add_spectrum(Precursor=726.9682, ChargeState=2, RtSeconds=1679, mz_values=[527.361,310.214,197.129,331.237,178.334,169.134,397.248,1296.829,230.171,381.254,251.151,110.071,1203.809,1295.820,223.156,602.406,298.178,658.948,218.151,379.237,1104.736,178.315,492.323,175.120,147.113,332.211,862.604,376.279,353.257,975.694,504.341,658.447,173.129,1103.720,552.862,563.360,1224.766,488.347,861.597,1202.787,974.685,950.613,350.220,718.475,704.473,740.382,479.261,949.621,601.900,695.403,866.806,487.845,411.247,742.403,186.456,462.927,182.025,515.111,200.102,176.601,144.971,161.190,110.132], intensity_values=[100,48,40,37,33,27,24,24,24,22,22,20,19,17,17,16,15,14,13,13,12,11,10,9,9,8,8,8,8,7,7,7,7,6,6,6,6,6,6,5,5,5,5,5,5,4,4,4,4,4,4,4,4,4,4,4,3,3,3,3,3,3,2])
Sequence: HLVEIK[+229.1629]QK[+229.1629]
Reliability: near certain, 99%
Modified residues: a TMT 6/10/11-plex tag on K6 and a TMT 6/10/11-plex tag on K8
Chemical formula: C61[13C]8H119N15[15N]2O16
Calculated mass: 1451.9230 Da
Error: -0.8 ppm
Matched intensity: 20%
Bond coverage: 7 of 7
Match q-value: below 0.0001
Source protein: Tumor protein D53 (TPD52L1, Q16890)
Residues: 63-70
Species: Homo sapiens
Observed mass: 1451.922 Da
Order taken from the database: none
Peak annotations: imm H at 110.071, a2 at 223.156, intact tag at 230.171, b2 at 251.151, b3-H2O at 332.211, b3 at 350.220, y1 at 376.279, b4 at 479.261, y4 2+ at 487.845, y2 at 504.341, y6 2+ at 601.900, y7 2+ at 658.447, y3 at 861.597, b6 at 949.621, y4 at 974.685, y5 at 1103.720, y6 at 1202.787

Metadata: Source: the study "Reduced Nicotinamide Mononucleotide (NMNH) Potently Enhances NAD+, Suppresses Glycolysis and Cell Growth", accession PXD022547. The sample was obtained from Homo sapiens. Digestion enzyme: trypsin. The instrument was Orbitrap Fusion Lumos, and the fragmentation method was HCD.